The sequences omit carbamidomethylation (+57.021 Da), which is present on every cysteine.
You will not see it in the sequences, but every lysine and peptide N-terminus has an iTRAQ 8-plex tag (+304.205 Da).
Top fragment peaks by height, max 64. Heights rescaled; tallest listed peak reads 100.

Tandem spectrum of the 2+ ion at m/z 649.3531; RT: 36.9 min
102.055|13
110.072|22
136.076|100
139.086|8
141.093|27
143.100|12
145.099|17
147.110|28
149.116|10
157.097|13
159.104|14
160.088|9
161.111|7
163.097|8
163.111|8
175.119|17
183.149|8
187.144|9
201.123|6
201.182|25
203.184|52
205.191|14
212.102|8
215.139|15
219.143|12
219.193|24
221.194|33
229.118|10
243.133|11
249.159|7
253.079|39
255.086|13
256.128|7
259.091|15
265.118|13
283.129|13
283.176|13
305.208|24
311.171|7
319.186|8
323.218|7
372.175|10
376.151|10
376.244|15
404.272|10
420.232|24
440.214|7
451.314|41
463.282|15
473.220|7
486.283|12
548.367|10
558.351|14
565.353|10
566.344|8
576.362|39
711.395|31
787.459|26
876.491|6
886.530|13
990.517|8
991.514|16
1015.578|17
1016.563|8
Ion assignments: [(136.076, "immonium Y"), (576.362, "b3"), (787.459, "b6"), (1015.578, "b8"), (463.282, "b2"), (376.244, "b1"), (558.351, "b3-H2O"), (102.055, "y1-H2O"), (283.129, "y2"), (265.118, "y2-H2O"), (886.530, "b7"), (548.367, "a3"), (212.102, "int PGG"), (440.214, "int PGGVE"), (311.171, "int PGGV")]
Suggested sequence: ASLPGGVEYT, 0.99
Mods: only the fixed ones; Chemical formula: C51[13C]7H92N13[15N]O19; Monoisotopic mass: 1296.6868 Da; Error: +3.7 ppm; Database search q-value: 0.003; Protein match: Fatty acids binding protein (C7M84_001590, A0A3R7QBE6); Position in protein: 71-80; Specificity: one end was not made by the enzyme; Order not shown by the fragments: P4-G6, Y9-T10

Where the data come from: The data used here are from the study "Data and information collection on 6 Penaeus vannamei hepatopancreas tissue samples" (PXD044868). The material is from Penaeus vannamei. Conditions of this sample: material: hepatopancreas; treatment: white spot syndrome virus infection; time: 12 h post infection. Digestion protease: trypsin. MS used: Q Exactive HF.